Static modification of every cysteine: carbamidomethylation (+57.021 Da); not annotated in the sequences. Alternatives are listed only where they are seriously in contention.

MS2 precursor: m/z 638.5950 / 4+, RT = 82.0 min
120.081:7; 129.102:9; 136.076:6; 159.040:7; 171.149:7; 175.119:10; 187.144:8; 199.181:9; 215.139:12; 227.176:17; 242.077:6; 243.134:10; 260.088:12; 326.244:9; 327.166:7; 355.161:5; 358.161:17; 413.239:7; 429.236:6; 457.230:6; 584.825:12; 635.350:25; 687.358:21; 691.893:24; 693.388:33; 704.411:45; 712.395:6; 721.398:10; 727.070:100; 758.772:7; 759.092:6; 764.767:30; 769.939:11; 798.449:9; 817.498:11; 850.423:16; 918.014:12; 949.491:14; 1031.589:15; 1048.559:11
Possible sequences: {"(carb)-DTLTSRPAQGVITTLENVSPPRR": 0.85}
Mods: carbamylation on the N-terminus | Calculated mass: 2550.3514 Da | Precursor error: -0.2 ppm | Share of listed intensity explained: 56% | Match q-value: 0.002 | Order not fixed by the main ion series: S5-R6, P7-Q9, G10-V11, T14-E16, N17-R22
Peak annotations:
175.119 → y1 +R
413.239 → y7++
584.825 → y10++ +TLE
635.350 → y11++ +T
691.893 → y12++ +I
769.939 → y14++ +GV
918.014 → y17++ +PAQ
693.388 → y19+++ +SR
727.070 → y20+++ +T
764.767 → y21+++ +L
798.449 → y22+++ +T
159.040 → b1 +(carb)-D
260.088 → b2 +T
242.077 → b2-H2O
355.161 → b3-H2O
187.144 → int(TL-CO)
215.139 → int(TL)
243.134 → int(LE)

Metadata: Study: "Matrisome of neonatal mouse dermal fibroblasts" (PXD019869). Sample source (organism): Mus musculus. Conditions of this sample: material: extracellular matrix deposited by neonatal dermal fibroblasts; genotype: wild type; extract: decellularized matrix, urea solubilized, deglycosylated, Lys-C/trypsin digest. Digestion was done with trypsin. Tandem mass spectra were obtained on LTQ Orbitrap Velos.